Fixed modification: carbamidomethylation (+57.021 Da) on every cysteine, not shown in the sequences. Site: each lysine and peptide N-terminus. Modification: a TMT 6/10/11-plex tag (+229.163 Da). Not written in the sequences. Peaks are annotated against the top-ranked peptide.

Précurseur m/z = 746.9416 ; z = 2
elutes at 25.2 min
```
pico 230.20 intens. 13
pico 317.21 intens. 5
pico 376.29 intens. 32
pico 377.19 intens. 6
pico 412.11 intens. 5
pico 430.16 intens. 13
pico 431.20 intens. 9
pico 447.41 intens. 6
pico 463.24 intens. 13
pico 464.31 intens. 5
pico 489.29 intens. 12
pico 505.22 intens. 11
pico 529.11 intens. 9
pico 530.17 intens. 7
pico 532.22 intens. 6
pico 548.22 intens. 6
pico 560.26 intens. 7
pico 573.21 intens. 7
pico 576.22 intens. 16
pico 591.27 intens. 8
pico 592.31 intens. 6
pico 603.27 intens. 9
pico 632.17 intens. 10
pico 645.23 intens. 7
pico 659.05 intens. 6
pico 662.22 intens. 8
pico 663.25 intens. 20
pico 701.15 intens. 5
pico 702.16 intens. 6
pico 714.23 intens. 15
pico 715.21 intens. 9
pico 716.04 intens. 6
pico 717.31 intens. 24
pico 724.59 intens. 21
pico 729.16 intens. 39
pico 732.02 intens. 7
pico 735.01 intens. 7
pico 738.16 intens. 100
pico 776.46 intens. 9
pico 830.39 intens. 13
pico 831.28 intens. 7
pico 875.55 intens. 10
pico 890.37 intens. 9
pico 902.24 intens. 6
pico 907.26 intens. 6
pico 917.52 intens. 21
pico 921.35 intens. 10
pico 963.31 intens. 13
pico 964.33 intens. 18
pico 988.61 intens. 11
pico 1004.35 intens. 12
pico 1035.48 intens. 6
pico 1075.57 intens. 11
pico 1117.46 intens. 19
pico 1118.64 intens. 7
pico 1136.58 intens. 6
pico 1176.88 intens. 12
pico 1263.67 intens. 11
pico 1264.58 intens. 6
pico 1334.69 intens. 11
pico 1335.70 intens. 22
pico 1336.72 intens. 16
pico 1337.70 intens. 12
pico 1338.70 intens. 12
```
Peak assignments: 317.21 is b1; 376.29 is y1; 377.19 is y1 iso1; 489.29 is y2; 505.22 is b3; 548.22 is a4; 576.22 is b4; 603.27 is y3; 645.23 is b5-H2O; 663.25 is b5; 717.31 is y4; 738.16 is parent-H2O 2+; 776.46 is b6; 830.39 is y5; 831.28 is y5 iso1; 890.37 is b7; 917.52 is y6; 988.61 is y7; 1004.35 is b8; 1075.57 is y8; 1117.46 is b9; 1118.64 is b9 iso1
Match: STSASINNLK
Match probability: 99%
Also possible: none close
Modified residues: only the fixed ones | Calculated mass: 1491.8663 Da | Share of listed intensity explained: 46% | Cleavages seen: 9 of 9 | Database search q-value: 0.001 | Source protein: Ephrin type-A receptor 7 (EPHA7, Q15375) | Location: 497-506 | Neutral mass: 1491.869 Da | Order not shown by the fragments: none

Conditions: The sample was sourced from Homo sapiens. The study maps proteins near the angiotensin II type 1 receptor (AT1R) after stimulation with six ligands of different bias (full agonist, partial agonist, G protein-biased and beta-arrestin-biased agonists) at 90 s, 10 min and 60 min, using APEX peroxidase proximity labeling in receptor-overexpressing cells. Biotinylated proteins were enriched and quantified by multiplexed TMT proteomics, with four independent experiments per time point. The sample: material: cells (streptavidin-enriched proximity-labeled proteins); genotype: doxycycline-inducible AT1R-APEX overexpression; extract: biotin-streptavidin enrichment; method: TMT multiplexed labeling, Orbitrap. The enzyme used for digestion was trypsin. Acquired with CID fragmentation. Low-resolution MS/MS; allow 0.5 m/z on fragment masses.